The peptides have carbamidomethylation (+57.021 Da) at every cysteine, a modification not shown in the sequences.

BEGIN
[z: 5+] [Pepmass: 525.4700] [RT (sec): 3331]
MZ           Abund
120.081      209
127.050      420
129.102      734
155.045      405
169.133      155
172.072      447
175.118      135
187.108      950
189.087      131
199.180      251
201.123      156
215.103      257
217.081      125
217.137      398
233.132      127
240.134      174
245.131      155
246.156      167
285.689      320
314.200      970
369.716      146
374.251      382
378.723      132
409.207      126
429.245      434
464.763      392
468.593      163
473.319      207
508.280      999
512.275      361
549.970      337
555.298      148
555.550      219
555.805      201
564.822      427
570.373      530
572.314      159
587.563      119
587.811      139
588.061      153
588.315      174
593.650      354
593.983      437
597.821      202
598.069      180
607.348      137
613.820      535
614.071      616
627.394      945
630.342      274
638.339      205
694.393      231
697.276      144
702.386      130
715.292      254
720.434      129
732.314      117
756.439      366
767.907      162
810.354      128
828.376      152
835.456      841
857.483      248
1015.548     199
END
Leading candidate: GNSEEKSLMIMKM[Oxidation]ISATEGPVKAR, tentative; or GNSEEKSLMIM[Oxidation]KMISATEGPVKAR, tentative; or GNSEEKSLM[Oxidation]IMKMISATEGPVKAR, doubtful
The site of the modification is ambiguous.
Source protein: MTOR-associated protein MEAK7 (MEAK7, Q6P9B6); Residues: 101-124; Species: Homo sapiens; Precursor neutral mass: 2622.314 Da
Interpreted peaks (first sequence): 175.118 -> y1, 246.156 -> y2, 374.251 -> y3, 473.319 -> y4, 570.373 -> y5, 285.689 -> y5^2+, 627.394 -> y6, 314.200 -> y6^2+, 756.439 -> y7, 378.723 -> y7^2+, 857.483 -> y8, 429.245 -> y8^2+, 464.763 -> y9^2+, 1015.548 -> y10, 508.280 -> y10^2+, 564.822 -> y11^2+, 638.339 -> y12^2+, 702.386 -> y13^2+, 468.593 -> y13^3+, 767.907 -> y14^2+, 512.275 -> y14^3+, 549.970 -> y15^3+, 593.650 -> y16^3+, 172.072 -> b2, 732.314 -> b7, 369.716 -> y7-H2O^2+, 155.045 -> b2-NH3, 715.292 -> b7-NH3, 828.376 -> b8-NH3, 189.087 -> internal-SE-CO, 201.123 -> internal-SL, 217.081 -> internal-SE, 217.137 -> internal-LM-CO, 245.131 -> internal-LM, 593.983 -> y16^3+ iso1

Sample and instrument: Sample source (organism): Homo sapiens. Enzymatic digestion was performed using trypsin. Fragmented by HCD.